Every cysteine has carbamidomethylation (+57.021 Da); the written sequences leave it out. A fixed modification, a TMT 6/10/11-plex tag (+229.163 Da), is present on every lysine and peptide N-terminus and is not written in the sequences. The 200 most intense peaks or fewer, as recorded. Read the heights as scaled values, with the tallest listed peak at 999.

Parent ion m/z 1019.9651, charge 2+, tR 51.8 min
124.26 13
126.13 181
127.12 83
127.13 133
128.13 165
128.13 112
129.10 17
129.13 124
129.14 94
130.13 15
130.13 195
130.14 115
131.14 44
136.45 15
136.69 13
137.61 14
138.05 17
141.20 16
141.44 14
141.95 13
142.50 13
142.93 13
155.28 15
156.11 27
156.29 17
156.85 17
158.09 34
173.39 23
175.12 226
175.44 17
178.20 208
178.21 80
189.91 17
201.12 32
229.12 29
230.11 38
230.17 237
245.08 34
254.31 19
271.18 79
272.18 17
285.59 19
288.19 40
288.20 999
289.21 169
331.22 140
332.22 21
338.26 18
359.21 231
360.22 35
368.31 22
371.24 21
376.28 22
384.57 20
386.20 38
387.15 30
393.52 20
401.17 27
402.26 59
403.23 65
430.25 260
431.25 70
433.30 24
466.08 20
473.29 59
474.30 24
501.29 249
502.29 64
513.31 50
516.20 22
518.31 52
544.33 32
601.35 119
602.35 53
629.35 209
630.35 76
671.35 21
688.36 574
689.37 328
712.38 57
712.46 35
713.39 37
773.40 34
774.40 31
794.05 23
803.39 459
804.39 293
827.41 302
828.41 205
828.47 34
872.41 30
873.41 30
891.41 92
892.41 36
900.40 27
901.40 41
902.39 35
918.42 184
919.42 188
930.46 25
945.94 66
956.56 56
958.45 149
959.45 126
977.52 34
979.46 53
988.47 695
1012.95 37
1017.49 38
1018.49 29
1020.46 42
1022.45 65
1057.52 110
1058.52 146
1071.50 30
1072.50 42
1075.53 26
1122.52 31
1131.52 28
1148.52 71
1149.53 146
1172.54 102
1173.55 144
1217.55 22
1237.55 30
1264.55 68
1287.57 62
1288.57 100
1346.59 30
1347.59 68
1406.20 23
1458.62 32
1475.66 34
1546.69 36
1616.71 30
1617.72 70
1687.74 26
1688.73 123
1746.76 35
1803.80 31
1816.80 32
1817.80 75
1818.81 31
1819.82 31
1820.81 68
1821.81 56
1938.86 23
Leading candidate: EAAQM(ox)DMVN(deam)DGVEDLR
How sure: 0.99
Lower-ranked matches: none in contention
Calculated monoisotopic mass: 2037.9186 Da | Explained intensity: 70% | Bonds covered: 12 of 15 | Protein match: Glutathione S-transferase P 1 (Gstp1, P19157)
Annotated peaks: y1 175.12; y2 288.20; y3 403.23; y6 688.36; y7 803.39; y8 918.42; y9 1017.49; y10 1148.52; b1 359.21; b2 430.25; b3 501.29; b4 629.35; b6 891.41; b7 1022.45; y1-NH3 158.09; y2-NH3 271.18; y3-NH3 386.20; y8-H2O 900.40; y8-NH3 901.40; y12-CH4SO 1346.59; y15-CH4SO 1616.71; b5-CH4SO 712.38; b6-CH4SO 827.41; b7-CH4SO 958.45; b8-CH4SO 1057.52; b9-CH4SO 1172.54; b10-CH4SO 1287.57; b14-CH4SO 1687.74; a1 331.22; a2 402.26; a3 473.29; a4 601.35; int VE-CO 201.12; int VE 229.12; int ED 245.08; int VN(deam)DG 387.15; int DGVE 401.17; whole tag 230.17; tag reporter 126.13; tag reporter 127.12; tag reporter 127.13; tag reporter 128.13; tag reporter 128.13; tag reporter 129.13; tag reporter 129.14; tag reporter 130.13; tag reporter 130.13; tag reporter 130.14; tag reporter 131.14; y2-NH3 13C 272.18; y2 13C 289.21; a1 13C 332.22; b1 13C 360.22; b2 13C 431.25; a3 13C 474.30; b3 13C 502.29; a4 13C 602.35; b4 13C 630.35; y6 13C 689.37; b5-CH4SO 13C 713.39; y7 13C 804.39; b6-CH4SO 13C 828.41; b6 13C 892.41; y8-NH3 13C 902.39; y8 13C 919.42; b7-CH4SO 13C 959.45; y9 13C 1018.49; b9-CH4SO 13C 1173.55

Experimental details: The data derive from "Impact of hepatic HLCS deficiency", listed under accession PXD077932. Species sampled: Mus musculus. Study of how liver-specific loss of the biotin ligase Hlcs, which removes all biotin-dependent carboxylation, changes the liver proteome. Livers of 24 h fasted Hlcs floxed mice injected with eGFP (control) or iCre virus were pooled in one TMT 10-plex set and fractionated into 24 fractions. The proteins were cleaved with trypsin. Fragmentation by HCD; spectra measured on Orbitrap Fusion Lumos.